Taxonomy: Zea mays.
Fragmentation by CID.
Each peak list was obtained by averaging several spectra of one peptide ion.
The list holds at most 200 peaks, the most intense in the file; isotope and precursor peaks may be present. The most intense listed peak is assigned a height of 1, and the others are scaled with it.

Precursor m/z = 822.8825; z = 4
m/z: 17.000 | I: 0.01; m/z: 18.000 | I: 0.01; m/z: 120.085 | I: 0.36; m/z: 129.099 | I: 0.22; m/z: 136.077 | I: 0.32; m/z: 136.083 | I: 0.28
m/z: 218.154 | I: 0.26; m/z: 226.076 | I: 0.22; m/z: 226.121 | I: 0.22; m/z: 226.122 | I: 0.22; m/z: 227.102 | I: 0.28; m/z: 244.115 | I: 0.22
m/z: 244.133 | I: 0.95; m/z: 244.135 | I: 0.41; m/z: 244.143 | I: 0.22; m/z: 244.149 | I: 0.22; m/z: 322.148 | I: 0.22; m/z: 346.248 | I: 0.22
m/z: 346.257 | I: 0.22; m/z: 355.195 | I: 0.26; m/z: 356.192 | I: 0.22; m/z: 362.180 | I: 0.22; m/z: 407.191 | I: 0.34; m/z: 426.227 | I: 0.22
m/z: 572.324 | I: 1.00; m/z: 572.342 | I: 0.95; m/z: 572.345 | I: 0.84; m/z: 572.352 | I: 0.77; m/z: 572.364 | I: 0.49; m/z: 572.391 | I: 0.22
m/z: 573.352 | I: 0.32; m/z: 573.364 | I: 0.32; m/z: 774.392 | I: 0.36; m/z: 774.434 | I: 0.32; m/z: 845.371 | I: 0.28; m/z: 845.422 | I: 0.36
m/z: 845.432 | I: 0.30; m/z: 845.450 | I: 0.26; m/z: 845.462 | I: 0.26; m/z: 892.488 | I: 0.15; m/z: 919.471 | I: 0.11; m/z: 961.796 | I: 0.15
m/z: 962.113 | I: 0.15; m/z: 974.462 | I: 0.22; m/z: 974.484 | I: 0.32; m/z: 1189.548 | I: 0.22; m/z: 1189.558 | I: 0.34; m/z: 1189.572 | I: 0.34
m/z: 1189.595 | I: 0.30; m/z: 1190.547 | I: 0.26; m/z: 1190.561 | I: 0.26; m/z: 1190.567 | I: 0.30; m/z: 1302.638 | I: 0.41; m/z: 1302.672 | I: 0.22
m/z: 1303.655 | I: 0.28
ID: SGVYWSWNKDSASFENQLSQEASDPEKAK
ID confidence: probable
Calculated mass: 3287.5007 Da
Explained intensity: 36%
Residues whose order the peaks leave open: S1-V3, W5-Q17, S19-Q20, S23-D24, P25-E26, A28-K29
Peak identities: [(129.099, "y1-H2O"), (136.077, "immonium Y"), (218.154, "y2"), (226.121, "b3-H2O"), (244.133, "b3"), (346.248, "y3"), (355.195, "int. PEK"), (356.192, "int. NQL"), (407.191, "b4"), (572.342, "y5"), (774.392, "y7"), (845.432, "y8"), (974.484, "y9"), (1189.572, "y11"), (1190.561, "y11 isotope"), (1302.638, "y12"), (1303.655, "y12 isotope")]